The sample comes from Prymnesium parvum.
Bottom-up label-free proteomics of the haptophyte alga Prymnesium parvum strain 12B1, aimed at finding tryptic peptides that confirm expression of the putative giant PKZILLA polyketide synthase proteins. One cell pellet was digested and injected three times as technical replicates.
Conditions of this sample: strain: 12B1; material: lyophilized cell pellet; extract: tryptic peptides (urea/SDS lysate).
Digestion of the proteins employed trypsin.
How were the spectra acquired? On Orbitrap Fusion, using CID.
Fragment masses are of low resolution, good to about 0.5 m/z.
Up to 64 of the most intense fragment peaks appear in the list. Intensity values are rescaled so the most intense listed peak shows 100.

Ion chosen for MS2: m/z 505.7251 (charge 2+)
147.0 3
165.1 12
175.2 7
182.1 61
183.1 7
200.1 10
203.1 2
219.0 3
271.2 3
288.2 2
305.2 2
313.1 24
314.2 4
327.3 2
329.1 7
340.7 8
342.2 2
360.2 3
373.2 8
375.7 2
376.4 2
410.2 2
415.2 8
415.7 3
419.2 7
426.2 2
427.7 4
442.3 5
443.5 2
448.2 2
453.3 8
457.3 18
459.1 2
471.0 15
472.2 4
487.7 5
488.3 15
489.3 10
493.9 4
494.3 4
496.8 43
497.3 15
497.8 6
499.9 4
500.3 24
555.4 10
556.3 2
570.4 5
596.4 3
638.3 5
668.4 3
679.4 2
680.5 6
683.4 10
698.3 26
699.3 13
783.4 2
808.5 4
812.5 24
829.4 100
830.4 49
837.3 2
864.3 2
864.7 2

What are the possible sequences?
1. KEDPDLMY 95%

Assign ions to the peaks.
165.1: y1-NH3
182.1: y1
313.1: y2
373.2: b3
426.2: y3
442.3: a4
496.8: parent-H2O(2+)
638.3: y5
698.3: b6
699.3: b6+i
829.4: b7
830.4: b7+i
864.3: y7-H2O

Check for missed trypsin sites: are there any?
1 found, after K1.

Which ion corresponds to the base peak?
Ion b7 is the peak at m/z 829.4: the first 7 residues (KEDPDLM), charge 1+.

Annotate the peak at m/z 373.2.
m/z 373.2 is b3: the first 3 residues (KED), charge 1+.